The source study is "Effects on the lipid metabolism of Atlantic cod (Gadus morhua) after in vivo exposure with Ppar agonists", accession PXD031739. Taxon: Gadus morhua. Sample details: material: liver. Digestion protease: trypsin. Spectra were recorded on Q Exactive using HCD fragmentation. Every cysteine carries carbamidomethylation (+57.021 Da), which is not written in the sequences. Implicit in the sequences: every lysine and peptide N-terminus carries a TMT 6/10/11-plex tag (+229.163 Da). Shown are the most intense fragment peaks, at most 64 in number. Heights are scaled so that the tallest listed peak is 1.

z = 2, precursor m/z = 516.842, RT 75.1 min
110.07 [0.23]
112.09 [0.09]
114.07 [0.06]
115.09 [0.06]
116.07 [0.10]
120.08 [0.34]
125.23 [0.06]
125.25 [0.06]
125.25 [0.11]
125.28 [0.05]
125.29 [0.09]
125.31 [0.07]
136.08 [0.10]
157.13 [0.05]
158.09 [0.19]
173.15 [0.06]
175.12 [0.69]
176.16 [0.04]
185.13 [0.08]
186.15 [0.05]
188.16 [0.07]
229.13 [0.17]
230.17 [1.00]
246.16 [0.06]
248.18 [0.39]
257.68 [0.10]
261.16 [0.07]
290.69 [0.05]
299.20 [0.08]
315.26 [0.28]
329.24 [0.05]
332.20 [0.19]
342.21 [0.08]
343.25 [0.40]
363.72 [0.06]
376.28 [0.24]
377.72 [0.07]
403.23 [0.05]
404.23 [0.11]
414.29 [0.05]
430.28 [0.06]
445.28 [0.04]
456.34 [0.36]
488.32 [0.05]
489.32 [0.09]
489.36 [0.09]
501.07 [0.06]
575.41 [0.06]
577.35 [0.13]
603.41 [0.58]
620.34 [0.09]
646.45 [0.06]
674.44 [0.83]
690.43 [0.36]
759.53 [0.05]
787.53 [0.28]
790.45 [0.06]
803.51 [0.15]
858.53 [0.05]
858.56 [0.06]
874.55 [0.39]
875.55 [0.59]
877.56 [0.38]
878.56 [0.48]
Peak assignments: [(175.12, "y1 +R"), (246.16, "y2 +A"), (430.28, "y4 +AL"), (577.35, "y5 +F"), (690.43, "y6 +L"), (343.25, "b1 +I"), (456.34, "b2 +L"), (603.41, "b3 +F"), (674.44, "b4 +A"), (787.53, "b5 +L"), (858.56, "b6 +A"), (158.09, "y1-17"), (229.13, "y2-17"), (342.21, "y3-17"), (315.26, "a1"), (575.41, "a3"), (646.45, "a4"), (759.53, "a5"), (157.13, "internal AL-28"), (185.13, "internal AL"), (261.16, "internal LF"), (332.20, "internal LFA"), (403.23, "internal FALA"), (445.28, "internal LFAL"), (112.09, "Imm-R-17"), (120.08, "Imm-F"), (230.17, "tag ion")]
Putative peptide: ILFALAR, probability 99%
Share of listed intensity explained: 58%
Cleavages seen: 6 of 6
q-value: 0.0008
Protein: Peroxisomal membrane protein 4 (pxmp4, A0A8C4ZGP1)
Species: Gadus morhua